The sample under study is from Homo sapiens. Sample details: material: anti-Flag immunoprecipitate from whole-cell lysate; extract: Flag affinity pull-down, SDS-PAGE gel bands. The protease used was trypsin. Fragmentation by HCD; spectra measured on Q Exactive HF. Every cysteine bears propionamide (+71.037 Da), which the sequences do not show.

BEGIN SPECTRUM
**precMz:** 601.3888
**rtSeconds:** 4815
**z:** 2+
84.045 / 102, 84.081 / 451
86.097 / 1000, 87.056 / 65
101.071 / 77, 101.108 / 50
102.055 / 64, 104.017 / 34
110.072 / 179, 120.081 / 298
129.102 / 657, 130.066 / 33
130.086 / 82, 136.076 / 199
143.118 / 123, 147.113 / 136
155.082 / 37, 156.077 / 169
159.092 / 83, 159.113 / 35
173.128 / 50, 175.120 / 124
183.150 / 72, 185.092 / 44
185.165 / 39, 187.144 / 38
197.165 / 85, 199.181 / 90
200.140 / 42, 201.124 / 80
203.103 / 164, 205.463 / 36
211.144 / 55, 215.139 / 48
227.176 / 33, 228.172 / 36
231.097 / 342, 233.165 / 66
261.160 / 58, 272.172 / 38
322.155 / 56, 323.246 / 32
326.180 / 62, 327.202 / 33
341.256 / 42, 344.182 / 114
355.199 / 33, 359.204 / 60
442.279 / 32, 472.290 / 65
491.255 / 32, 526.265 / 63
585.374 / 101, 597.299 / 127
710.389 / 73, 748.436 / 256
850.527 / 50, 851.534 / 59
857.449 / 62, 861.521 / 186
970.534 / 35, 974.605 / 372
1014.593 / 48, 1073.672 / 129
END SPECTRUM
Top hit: KVLLYLLSPR
Reliability: very high
Mods: none | Chemical formula: C58H100N14O13 | Cleavages seen: 9 of 9 | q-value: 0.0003 | Protein: Pumilio homolog 3 (PUM3, Q15397) | Organism: Homo sapiens | Measured neutral mass: 1200.763 Da | Order not shown by the fragments: none
Peak annotations: 84.08 (K-17 immonium) | 86.10 (L/I immonium) | 101.11 (a1) | 136.08 (Y immonium) | 175.12 (y1) | 211.14 (b2-17) | 228.17 (b2) | 272.17 (y2) | 323.25 (b3-18) | 341.26 (b3) | 359.20 (y3) | 472.29 (y4) | 585.37 (y5) | 748.44 (y6) | 861.52 (y7) | 974.61 (y8) | 1073.67 (y9)